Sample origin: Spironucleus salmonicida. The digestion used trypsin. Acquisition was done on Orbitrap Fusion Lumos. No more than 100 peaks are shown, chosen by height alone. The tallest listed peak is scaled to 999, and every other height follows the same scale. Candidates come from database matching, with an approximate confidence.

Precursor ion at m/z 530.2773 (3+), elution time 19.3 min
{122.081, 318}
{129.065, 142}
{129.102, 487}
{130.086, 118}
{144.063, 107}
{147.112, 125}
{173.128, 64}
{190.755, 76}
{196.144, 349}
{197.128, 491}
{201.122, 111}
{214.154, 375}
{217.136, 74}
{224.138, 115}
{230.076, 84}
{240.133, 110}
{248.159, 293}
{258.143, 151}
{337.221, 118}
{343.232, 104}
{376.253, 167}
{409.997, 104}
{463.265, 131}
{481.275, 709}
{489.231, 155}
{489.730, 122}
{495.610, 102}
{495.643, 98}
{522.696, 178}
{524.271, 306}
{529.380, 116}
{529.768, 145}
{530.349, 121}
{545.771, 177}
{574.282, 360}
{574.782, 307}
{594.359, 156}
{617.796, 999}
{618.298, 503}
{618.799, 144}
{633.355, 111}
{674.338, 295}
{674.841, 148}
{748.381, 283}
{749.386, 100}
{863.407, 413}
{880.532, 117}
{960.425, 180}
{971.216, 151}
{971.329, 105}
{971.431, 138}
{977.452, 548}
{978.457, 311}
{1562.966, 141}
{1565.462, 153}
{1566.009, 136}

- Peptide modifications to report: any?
  None.

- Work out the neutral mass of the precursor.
  1587.810 Da, calculated as (m/z − 1.00728) × 3.

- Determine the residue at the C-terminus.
  Lysine, symbol K.

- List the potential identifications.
  QILSGINDDQEKTK
Confidence in the match: confident

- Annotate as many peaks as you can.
  147.112 = y(1); 248.159 = y(2); 376.253 = y(3); 633.355 = y(5); 748.381 = y(6); 863.407 = y(7); 977.452 = y(8); 489.231 = y(8)++; 545.771 = y(9)++; 574.282 = y(10)++; 617.796 = y(11)++; 674.338 = y(12)++; 129.102 = y(1)-H2O; 130.086 = y(1)-NH3; 960.425 = y(8)-NH3; 224.138 = b(2)-H2O; 337.221 = b(3)-H2O; 481.275 = b(5)-H2O; 594.359 = b(6)-H2O; 214.154 = a(2); 524.271 = precursor-H2O+++; 173.128 = int LS-CO; 201.122 = int LS; 230.076 = int ND; 240.133 = int EK-H2O; 258.143 = int EK; 489.730 = y(8)++ iso1; 574.782 = y(10)++ iso1; 618.298 = y(11)++ iso1; 618.799 = y(11)++ iso2; 674.841 = y(12)++ iso1; 749.386 = y(6) iso1; 978.457 = y(8) iso1

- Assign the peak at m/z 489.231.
  m/z 489.231 is y(8)++: the last 8 residues (NDDQEKTK), charge 2+.

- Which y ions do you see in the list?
  y1, y2, y3, y5, y6, y7, y8, y9, y10, y11 and y12.